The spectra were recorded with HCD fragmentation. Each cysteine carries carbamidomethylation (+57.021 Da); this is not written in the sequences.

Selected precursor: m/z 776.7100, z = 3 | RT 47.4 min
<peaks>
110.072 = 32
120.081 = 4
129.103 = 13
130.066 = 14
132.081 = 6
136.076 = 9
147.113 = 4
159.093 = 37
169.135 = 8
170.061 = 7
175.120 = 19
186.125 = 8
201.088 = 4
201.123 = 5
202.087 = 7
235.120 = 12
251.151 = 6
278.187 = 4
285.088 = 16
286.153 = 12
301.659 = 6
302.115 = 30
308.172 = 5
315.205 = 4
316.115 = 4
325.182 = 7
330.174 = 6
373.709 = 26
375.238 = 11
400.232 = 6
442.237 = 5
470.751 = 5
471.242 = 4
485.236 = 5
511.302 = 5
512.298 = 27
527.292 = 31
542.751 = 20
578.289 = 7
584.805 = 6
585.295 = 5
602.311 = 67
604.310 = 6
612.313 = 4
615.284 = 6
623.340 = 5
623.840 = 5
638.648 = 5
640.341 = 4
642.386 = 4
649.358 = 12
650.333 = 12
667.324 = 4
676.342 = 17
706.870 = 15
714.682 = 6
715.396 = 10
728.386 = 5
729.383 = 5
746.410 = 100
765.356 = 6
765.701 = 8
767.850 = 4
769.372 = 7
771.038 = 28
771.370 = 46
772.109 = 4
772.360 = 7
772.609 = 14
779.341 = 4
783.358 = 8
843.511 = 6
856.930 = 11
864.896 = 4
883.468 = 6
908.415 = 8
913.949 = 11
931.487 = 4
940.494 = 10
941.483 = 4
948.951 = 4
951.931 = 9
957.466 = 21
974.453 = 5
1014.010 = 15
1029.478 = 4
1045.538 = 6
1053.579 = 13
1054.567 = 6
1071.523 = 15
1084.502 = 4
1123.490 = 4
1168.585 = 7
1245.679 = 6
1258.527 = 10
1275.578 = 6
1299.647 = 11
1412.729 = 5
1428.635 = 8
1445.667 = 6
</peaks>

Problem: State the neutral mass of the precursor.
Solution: 2327.108 Da, calculated as (m/z − 1.00728) × 3.

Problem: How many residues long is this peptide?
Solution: 19 residues in total.

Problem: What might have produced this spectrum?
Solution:
  WDLSNYHLMDLGHPHHSIR [secure, 99%]

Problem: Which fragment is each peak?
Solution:
imm. H 110.072
imm. Y 136.076
imm. W 159.093
y1 175.120
internal LS 201.123
internal HP 235.120
internal HL 251.151
b2 302.115
internal LGH 308.172
y5++ 325.182
y6++ 373.709
y3 375.238
y7++ 442.237
y8++ 470.751
y4 512.298
y9++ 527.292
y10++ 584.805
y16+++ 638.648
y5 649.358
y11++ 650.333
y17+++ 676.342
y12++ 706.870
y18+++ 714.682
y6-NH3 729.383
y6 746.410
p-NH3+++ 771.038
p-NH3+++ iso1 771.370
b6 779.341
b13-NH3++ 783.358
y14++ 856.930
y7 883.468
y15++ 913.949
y8 940.494
y16-NH3++ 948.951
y16++ 957.466
y17++ 1014.010
b8 1029.478
y9 1053.579
y18++ 1071.523
b10-NH3 1258.527
y11 1299.647
y12 1412.729
b12-NH3 1428.635
b12 1445.667